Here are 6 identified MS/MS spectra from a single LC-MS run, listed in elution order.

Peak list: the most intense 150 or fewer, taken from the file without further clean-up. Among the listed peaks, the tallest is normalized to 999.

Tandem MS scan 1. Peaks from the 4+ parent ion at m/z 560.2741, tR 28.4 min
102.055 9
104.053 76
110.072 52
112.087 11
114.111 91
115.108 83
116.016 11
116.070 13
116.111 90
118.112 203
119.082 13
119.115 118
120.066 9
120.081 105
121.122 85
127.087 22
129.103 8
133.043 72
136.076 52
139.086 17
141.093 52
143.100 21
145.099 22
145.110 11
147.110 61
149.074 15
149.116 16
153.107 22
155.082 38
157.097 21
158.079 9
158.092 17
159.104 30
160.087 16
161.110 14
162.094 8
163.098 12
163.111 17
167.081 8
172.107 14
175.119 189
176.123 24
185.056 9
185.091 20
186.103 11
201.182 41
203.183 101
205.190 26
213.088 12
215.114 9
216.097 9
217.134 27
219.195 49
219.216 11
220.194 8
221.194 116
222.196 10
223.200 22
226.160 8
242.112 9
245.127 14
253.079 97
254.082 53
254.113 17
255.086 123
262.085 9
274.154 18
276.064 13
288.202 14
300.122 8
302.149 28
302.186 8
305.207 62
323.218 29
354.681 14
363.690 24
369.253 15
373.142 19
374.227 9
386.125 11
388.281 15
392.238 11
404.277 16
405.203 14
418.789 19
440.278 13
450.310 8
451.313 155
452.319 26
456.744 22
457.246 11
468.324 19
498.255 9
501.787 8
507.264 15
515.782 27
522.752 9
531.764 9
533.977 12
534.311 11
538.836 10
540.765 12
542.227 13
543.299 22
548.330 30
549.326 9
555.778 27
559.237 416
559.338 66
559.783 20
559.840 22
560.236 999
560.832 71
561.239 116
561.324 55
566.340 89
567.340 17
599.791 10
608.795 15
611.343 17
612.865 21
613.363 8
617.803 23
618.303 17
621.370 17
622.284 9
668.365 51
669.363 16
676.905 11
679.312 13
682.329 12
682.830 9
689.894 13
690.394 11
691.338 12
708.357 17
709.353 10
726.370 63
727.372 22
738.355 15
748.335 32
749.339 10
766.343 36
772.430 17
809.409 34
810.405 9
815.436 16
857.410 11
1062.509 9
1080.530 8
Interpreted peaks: immonium M = 104.053, reporter ion = 114.111, reporter ion = 115.108, reporter ion = 116.111, reporter ion = 118.112, reporter ion = 119.115, reporter ion = 121.122, immonium C(cam) = 133.043, y1(2+) = 226.160, int. SPG = 242.112, b2 = 262.085, int. PGF = 302.149, y3-H2O(2+) = 354.681, y3(2+) = 363.690, b4(2+) = 405.203, y1 = 451.313, y1 M+1 = 452.319, b7-H2O(2+) = 531.764, b7(2+) = 540.765, y2-H2O = 548.330, y2 = 566.340, y2 M+1 = 567.340, b9-H2O(2+) = 608.795, b9(2+) = 617.803, b9(2+) M+1 = 618.303, b10-H2O(2+) = 682.329, b10-H2O(2+) M+1 = 682.830, b10(2+) = 691.338, y3-H2O = 708.357, y3 = 726.370, y3 M+1 = 727.372, b11-NH3(2+) = 748.335, b4 = 809.409, y4 = 857.410, b7-H2O = 1062.509, b7 = 1080.530
Sequence: TC(cam)K(itraq8)DPSSPGFMC(cam)DK(itraq8)
Match confidence: 0.99
Competing matches: none in contention
Molecular formula: C80[13C]14H152N24[15N]2O30S3
Precursor mass error: -3.0 ppm
Bond coverage: 8 of 13
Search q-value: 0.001
Measured neutral mass: 2237.067 Da

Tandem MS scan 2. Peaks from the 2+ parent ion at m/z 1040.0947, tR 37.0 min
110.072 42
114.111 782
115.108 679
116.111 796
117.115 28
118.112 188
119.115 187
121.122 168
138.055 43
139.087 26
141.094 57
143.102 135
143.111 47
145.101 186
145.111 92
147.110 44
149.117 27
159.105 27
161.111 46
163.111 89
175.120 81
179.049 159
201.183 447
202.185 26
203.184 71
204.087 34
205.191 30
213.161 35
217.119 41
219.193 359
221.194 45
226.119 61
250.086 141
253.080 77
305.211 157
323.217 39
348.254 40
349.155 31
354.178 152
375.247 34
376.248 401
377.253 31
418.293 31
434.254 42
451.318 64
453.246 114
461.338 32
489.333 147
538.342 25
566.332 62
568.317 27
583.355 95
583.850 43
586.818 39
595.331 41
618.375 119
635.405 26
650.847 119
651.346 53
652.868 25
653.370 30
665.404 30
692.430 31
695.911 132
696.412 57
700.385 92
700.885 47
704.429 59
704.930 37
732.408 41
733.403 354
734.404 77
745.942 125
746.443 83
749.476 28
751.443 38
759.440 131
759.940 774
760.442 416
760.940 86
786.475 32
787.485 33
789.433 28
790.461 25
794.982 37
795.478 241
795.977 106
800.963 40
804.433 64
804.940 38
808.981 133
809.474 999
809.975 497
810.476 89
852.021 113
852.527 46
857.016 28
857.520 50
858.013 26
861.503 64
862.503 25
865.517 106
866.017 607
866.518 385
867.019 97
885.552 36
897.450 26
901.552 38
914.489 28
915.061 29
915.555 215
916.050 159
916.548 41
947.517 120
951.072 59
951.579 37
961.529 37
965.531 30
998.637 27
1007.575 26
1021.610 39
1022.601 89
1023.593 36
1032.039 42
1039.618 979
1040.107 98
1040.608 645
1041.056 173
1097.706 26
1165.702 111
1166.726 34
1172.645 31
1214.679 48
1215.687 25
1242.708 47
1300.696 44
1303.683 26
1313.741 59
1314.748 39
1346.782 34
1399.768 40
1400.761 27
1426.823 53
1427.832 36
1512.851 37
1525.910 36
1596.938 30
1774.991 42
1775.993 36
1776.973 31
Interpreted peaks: reporter ion = 114.111, reporter ion = 115.108, reporter ion = 116.111, reporter ion = 117.115, reporter ion = 118.112, reporter ion = 119.115, reporter ion = 121.122, y1 = 179.049, int. VI = 213.161, int. PQ = 226.119, y2 = 250.086, tag ion = 305.211, a1 = 348.254, y3 = 349.155, int. PQQ = 354.178, b1 = 376.248, b1 M+1 = 377.253, int. PQQV = 453.246, a2 = 461.338, b2 = 489.333, int. PQQVI = 566.332, b3 = 618.375, b7(2+) = 695.911, b7(2+) M+1 = 696.412, b4 = 733.403, b4 M+1 = 734.404, b8(2+) = 759.940, b8(2+) M+1 = 760.442, b8(2+) M+2 = 760.940, int. K(itraq8)PQQ = 786.475, int. K(itraq8)PQQ M+1 = 787.485, int. LEDK(itraq8) = 790.461, b9-NH3(2+) = 800.963, b9(2+) = 809.474, b9(2+) M+1 = 809.975, b9(2+) M+2 = 810.476, b10-H2O(2+) = 857.016, b10-H2O(2+) M+1 = 857.520, b10(2+) = 866.017, b10(2+) M+1 = 866.518, b10(2+) M+2 = 867.019, y8-NH3 = 897.450, b11(2+) = 915.555, b11(2+) M+1 = 916.050, b11(2+) M+2 = 916.548, b12(2+) = 951.072, b12(2+) M+1 = 951.579, b5 = 1165.702, y9 = 1346.782
Sequence: (itraq8)-ALEDK(itraq8)PQQVIVAC(cam)
Match confidence: 0.99
Competing matches: none in contention
Molecular formula: C77[13C]14H155N23[15N]2O27S
Precursor mass error: +4.5 ppm
Bond coverage: 11 of 12
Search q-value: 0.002
Measured neutral mass: 2078.175 Da
Peptide ends: one end was not made by the enzyme

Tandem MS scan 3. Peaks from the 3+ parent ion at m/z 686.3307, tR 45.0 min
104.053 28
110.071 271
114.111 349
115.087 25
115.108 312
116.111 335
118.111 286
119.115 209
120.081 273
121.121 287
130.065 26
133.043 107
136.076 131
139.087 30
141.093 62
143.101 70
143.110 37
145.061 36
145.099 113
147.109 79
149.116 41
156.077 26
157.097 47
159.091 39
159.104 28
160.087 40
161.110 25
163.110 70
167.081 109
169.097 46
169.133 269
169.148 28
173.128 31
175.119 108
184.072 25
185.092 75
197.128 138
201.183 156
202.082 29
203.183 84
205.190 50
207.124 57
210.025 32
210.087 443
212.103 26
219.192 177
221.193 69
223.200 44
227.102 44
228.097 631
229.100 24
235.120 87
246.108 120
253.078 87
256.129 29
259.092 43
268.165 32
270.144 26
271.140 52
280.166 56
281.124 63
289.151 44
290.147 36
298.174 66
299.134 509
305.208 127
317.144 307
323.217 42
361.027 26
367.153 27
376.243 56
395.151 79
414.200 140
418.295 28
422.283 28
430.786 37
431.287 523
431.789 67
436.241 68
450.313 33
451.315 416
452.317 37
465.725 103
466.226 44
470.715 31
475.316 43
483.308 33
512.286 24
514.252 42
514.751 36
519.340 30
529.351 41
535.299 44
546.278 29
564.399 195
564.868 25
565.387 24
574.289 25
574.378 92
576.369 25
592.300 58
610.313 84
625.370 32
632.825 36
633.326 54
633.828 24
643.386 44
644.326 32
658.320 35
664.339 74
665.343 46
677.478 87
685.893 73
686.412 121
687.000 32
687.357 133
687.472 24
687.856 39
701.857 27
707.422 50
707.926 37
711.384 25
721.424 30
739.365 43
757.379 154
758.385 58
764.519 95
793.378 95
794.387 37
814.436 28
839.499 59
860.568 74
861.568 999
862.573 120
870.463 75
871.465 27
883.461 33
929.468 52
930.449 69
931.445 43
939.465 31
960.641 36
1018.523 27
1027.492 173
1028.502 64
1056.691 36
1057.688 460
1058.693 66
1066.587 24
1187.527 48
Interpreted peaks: immonium M = 104.053, immonium H = 110.071, reporter ion = 114.111, reporter ion = 115.108, reporter ion = 116.111, reporter ion = 118.111, reporter ion = 119.115, reporter ion = 121.121, immonium C(cam) = 133.043, y1 = 175.119, y7(2+) = 465.725, y7(2+) M+1 = 466.226, y8(2+) = 514.252, y8(2+) M+1 = 514.751, y4 = 535.299, b3-H2O = 592.300, b3 = 610.313, y5 = 664.339, y5 M+1 = 665.343, b4-H2O = 739.365, b4 = 757.379, b4 M+1 = 758.385, y6 = 793.378, y6 M+1 = 794.387, b5 = 870.463, b5 M+1 = 871.465, y7 = 930.449, y7 M+1 = 931.445, y8 = 1027.492, y8 M+1 = 1028.502, y9 = 1187.527
Sequence: (itraq8)-MSSFLC(cam)PHEEVFNR
Match confidence: 0.90
Competing matches: none in contention
Molecular formula: C83[13C]7H137N24[15N]O26S2
Precursor mass error: -5.4 ppm
Bond coverage: 9 of 13
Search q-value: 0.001
Measured neutral mass: 2055.970 Da
Peptide ends: one end was not made by the enzyme

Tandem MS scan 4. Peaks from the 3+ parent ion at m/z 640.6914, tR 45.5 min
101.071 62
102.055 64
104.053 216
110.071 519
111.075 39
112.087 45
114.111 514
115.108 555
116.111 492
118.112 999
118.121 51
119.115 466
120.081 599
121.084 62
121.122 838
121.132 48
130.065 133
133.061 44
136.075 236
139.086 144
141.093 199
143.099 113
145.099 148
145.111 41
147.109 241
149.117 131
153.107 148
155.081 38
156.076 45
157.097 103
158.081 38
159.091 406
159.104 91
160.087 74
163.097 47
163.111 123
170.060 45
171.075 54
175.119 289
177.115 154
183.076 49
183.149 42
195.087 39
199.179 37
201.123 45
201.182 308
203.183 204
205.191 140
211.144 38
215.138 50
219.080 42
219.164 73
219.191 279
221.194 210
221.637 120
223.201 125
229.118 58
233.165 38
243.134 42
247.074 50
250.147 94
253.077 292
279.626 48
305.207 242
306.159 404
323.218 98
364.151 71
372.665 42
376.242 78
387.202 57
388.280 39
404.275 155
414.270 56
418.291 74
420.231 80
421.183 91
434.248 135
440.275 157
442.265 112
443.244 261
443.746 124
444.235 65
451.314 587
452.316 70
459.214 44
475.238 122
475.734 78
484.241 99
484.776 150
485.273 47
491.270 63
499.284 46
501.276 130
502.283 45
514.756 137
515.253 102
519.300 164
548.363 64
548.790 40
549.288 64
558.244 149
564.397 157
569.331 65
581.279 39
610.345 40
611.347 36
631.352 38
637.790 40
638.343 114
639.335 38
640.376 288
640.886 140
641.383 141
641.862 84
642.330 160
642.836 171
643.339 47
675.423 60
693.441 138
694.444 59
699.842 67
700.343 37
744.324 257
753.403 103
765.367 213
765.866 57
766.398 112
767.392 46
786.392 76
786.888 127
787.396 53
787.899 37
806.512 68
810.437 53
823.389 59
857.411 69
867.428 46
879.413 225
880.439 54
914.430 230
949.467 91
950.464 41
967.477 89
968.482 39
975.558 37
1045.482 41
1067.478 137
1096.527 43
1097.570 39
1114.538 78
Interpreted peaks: immonium Q = 101.071, immonium E = 102.055, reporter ion = 114.111, reporter ion = 115.108, reporter ion = 116.111, reporter ion = 118.112, reporter ion = 118.121, reporter ion = 119.115, reporter ion = 121.122, b1 = 434.248, y1 = 451.314, y1 M+1 = 452.316, b2 = 491.270, y2 = 564.397, y7-NH3(2+) = 569.331, a3 = 610.345, b3 = 638.343, y3-H2O = 675.423, y3 = 693.441, y3 M+1 = 694.444, b4 = 766.398, y4 = 806.512, b5 = 880.439, b6-H2O = 949.467, b6-H2O M+1 = 950.464, b6 = 967.477, b6 M+1 = 968.482, b7-H2O = 1096.527, b7 = 1114.538
Sequence: (itraq8)-EGFQNSFIEIK(itraq8)
Match confidence: 0.90
Competing matches: none in contention
Molecular formula: C74[13C]14H138N20[15N]2O25
Precursor mass error: -4.7 ppm
Bond coverage: 10 of 10
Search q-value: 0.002
Measured neutral mass: 1919.052 Da
Peptide ends: one end was not made by the enzyme

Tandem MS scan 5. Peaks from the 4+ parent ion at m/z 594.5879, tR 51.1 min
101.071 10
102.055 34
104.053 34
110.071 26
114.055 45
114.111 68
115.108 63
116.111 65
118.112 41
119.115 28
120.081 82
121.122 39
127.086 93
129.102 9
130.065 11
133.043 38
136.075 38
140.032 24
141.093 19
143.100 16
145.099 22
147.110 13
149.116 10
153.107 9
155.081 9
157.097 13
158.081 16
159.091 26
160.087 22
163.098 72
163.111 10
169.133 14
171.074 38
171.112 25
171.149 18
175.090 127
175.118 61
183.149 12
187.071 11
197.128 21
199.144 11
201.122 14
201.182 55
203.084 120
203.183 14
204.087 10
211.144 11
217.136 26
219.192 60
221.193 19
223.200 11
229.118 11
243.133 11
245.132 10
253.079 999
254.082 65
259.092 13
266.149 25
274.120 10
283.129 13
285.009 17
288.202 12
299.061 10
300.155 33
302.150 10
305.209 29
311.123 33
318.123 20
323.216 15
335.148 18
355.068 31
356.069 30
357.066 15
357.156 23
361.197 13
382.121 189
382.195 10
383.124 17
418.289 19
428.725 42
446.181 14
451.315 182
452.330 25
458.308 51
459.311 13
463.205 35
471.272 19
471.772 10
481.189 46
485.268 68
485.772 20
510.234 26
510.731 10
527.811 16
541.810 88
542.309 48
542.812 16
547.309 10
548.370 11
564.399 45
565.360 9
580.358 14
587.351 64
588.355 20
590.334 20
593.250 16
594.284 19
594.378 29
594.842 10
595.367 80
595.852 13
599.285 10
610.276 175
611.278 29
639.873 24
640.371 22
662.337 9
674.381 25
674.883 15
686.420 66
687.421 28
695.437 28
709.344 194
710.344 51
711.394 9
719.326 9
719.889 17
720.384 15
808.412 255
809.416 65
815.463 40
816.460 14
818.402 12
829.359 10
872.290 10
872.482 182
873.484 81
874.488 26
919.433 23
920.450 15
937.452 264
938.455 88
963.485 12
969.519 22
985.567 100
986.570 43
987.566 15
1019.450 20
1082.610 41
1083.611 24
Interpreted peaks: immonium E = 102.055, immonium M = 104.053, immonium H = 110.071, reporter ion = 114.111, reporter ion = 115.108, reporter ion = 116.111, reporter ion = 118.112, reporter ion = 119.115, reporter ion = 121.122, immonium C(cam) = 133.043, tag ion = 305.209, b5(2+) = 428.725, y1 = 451.315, b6(2+) = 485.268, b6(2+) M+1 = 485.772, b7(2+) = 541.810, b7(2+) M+1 = 542.309, b7(2+) M+2 = 542.812, y2 = 564.399, b8(2+) = 590.334, b9(2+) = 639.873, b9(2+) M+1 = 640.371, y3 = 695.437, b10(2+) = 719.889, b10(2+) M+1 = 720.384, b6 = 969.519, b7 = 1082.610, b7 M+1 = 1083.611
Sequence: (itraq8)-VEEHGLIPVC(cam)LEMIK(itraq8)
Match confidence: 0.90
Competing matches: none in contention
Molecular formula: C92[13C]14H179N25[15N]2O29S2
Precursor mass error: +0.5 ppm
Bond coverage: 9 of 14
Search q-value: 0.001
Measured neutral mass: 2374.322 Da
Peptide ends: one end was not made by the enzyme

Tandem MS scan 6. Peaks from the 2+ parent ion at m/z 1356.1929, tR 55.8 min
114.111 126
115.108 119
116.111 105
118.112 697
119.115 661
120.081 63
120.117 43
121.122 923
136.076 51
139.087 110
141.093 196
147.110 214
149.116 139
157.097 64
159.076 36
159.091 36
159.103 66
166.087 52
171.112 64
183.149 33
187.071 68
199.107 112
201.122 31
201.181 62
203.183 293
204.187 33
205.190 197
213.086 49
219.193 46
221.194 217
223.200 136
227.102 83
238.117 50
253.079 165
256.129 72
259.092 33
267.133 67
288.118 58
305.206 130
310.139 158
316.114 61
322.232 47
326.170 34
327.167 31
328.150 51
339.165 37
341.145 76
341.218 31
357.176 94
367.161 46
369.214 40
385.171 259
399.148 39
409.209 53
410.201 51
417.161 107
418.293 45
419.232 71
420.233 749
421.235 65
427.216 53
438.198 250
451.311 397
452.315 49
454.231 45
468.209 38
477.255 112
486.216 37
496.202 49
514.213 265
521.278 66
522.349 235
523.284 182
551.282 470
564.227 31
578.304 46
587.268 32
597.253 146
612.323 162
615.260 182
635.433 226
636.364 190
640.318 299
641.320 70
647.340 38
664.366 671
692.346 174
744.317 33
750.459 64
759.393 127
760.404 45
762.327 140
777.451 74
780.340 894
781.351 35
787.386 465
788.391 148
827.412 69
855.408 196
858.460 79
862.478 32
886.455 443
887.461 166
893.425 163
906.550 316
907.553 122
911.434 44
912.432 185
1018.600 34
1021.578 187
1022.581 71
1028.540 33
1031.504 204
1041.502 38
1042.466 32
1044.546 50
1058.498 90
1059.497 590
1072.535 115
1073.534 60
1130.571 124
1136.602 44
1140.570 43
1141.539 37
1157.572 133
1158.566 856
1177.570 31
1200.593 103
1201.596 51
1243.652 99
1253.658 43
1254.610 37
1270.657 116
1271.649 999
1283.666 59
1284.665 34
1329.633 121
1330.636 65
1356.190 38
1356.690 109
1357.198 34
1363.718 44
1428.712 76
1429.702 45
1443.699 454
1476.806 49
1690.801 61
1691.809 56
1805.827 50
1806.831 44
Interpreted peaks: reporter ion = 114.111, reporter ion = 115.108, reporter ion = 116.111, reporter ion = 118.112, reporter ion = 119.115, reporter ion = 120.117, reporter ion = 121.122, immonium Y = 136.076, immonium W = 159.091, int. QEV-H2O = 339.165, int. QEV = 357.176, int. YFV = 410.201, b1 = 420.233, b1 M+1 = 421.235, y1 = 451.311, y1 M+1 = 452.315, b2 = 477.255, y2 = 522.349, a3 = 612.323, y3 = 635.433, b3 = 640.318, b3 M+1 = 641.320, y4 = 750.459, a4 = 759.393, a4 M+1 = 760.404, b4 = 787.386, b4 M+1 = 788.391, a5 = 858.460, b5 = 886.455, b5 M+1 = 887.461, y6 = 906.550, y6 M+1 = 907.553, y7 = 1021.578, y7 M+1 = 1022.581, a6 = 1044.546, b6 = 1072.535, b6 M+1 = 1073.534, y8 = 1136.602, b7 = 1200.593, b7 M+1 = 1201.596, y9 = 1283.666, y9 M+1 = 1284.665, b8 = 1329.633, b8 M+1 = 1330.636, parent(2+) = 1356.190, parent(2+) M+1 = 1356.690, parent(2+) M+2 = 1357.198, b9 = 1428.712, b11 = 1690.801, b11 M+1 = 1691.809, b12 = 1805.827, b12 M+1 = 1806.831
Sequence: (itraq8)-N(deam)GYFVWQEVFDN(deam)GVDIAK(itraq8)
Match confidence: 0.99
Competing matches: none in contention
Molecular formula: C112[13C]14H183N27[15N]2O37
Precursor mass error: -1.0 ppm
Bond coverage: 16 of 17
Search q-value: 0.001
Measured neutral mass: 2710.371 Da

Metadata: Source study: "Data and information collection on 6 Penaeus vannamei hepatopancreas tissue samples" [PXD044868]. Sample source (organism): Penaeus vannamei. Experimental condition: material: hepatopancreas; treatment: white spot syndrome virus infection; time: 12 h post infection. Digest: trypsin. These spectra were measured on Q Exactive HF.